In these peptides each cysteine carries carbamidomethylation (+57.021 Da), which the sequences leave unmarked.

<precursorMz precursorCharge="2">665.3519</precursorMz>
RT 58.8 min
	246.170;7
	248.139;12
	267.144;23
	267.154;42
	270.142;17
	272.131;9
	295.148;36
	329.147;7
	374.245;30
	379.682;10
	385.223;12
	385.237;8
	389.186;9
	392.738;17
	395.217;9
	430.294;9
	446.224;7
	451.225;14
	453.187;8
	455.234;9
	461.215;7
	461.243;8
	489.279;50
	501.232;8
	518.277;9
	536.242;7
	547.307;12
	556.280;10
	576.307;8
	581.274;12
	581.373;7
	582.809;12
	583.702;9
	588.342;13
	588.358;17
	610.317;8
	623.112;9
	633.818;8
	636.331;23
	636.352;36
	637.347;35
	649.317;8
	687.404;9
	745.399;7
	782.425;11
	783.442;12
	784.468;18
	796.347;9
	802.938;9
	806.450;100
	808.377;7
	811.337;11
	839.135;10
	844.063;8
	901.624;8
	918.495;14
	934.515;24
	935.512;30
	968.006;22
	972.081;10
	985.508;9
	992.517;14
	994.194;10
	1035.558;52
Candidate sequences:
1) FFTQGIFSNLR	99%
Modified residues: none; Elemental formula: C63H92N16O16; Calculated mass: 1328.6877 Da; Error: +1.1 ppm; Matched intensity: 39%; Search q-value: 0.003; Precursor neutral mass: 1328.689 Da
Ion assignments: 267.154 -> a2+ | 295.148 -> b2+ | 385.223 -> y3-NH3+ | 395.217 -> y7-NH3++ | 489.279 -> y4+ | 518.277 -> y9++ | 581.274 -> b5+ | 582.809 -> y10-H2O++ | 636.352 -> y5+ | 806.450 -> y7+ | 934.515 -> y8+ | 1035.558 -> y9+

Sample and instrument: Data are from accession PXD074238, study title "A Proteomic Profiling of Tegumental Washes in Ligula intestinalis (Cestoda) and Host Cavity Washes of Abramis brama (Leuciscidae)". Experimental condition: extract: PBS wash with protease inhibitors. The sample was digested using trypsin. Spectra were acquired on timsTOF Pro.